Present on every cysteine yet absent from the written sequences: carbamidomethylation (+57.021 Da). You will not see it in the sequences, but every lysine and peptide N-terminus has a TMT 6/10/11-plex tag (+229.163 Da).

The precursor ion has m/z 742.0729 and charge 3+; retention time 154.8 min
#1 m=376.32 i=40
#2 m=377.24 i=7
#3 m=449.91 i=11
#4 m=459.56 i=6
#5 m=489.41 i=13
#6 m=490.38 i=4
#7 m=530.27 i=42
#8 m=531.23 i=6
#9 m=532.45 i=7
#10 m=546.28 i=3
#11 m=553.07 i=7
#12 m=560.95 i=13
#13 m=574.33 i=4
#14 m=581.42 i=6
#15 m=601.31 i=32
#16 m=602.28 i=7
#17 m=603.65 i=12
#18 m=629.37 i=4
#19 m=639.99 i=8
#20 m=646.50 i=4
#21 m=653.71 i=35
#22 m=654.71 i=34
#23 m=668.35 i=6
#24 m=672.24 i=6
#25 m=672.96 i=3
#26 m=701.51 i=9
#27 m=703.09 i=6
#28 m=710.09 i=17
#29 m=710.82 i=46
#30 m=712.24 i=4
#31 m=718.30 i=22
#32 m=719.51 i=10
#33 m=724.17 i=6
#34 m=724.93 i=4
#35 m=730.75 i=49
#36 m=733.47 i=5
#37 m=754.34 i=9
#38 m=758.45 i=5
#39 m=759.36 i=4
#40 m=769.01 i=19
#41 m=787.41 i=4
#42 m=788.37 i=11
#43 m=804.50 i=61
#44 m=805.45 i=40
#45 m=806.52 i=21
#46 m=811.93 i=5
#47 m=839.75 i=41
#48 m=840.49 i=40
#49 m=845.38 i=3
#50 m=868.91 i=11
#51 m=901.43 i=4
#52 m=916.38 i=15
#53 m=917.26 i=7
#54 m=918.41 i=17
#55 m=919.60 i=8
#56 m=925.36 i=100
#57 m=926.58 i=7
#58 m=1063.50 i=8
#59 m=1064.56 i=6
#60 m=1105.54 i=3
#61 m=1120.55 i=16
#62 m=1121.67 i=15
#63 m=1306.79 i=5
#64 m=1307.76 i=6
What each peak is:
| m/z | ion |
|---|---|
| 376.32 | y1 +K |
| 489.41 | y2 +L |
| 718.30 | y4 +DN |
| 918.41 | y6 +LS |
| 581.42 | y8 2+ +GW |
| 629.37 | b5 |
| 758.45 | b6 +E |
| 845.38 | b7 +S |
| 916.38 | b8 +A |
| 1063.50 | b9 +F |
| 532.45 | b9 2+ |
| 1120.55 | b10 +G |
| 560.95 | b10 2+ |
| 1306.79 | b11 +W |
| 653.71 | b11 2+ |
| 710.82 | b12 2+ +L |
| 754.34 | b13 2+ +S |
| 868.91 | b15 2+ +DN |
| 925.36 | b16 2+ +L |
| 787.41 | y5-H2O |
| 788.37 | y5-NH3 |
| 901.43 | y6-NH3 |
| 449.91 | b8-H2O 2+ |
| 701.51 | b12-H2O 2+ or y4-NH3 |
| 377.24 | y1 iso1 |
| 490.38 | y2 iso1 |
| 917.26 | b8 iso1 |
| 919.60 | y6 iso1 |
| 1064.56 | b9 iso1 |
Proposed sequence: TGAGLESAFGWLSDNLK (confidence 99%)
PTMs: only the fixed ones; Molecular formula: C95[13C]8H160N22[15N]2O30; Calculated mass: 2223.1941 Da; Precursor error: +1.2 ppm; Share of listed intensity explained: 45%; Backbone bonds with an ion: 11 of 16; Organism: Paratrimastix pyriformis; Measured neutral mass: 2223.197 Da; Residues whose order the peaks leave open: T1-L5, D14-N15

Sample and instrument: The material is from Paratrimastix pyriformis. The sample: material: cells; tmt channels: differential centrifugation subcellular fractions (LOPIT). The proteins were cleaved with trypsin. Fragmentation was carried out by CID, with Orbitrap Fusion as the instrument. The fragment scans are low resolution (about ±0.5 m/z).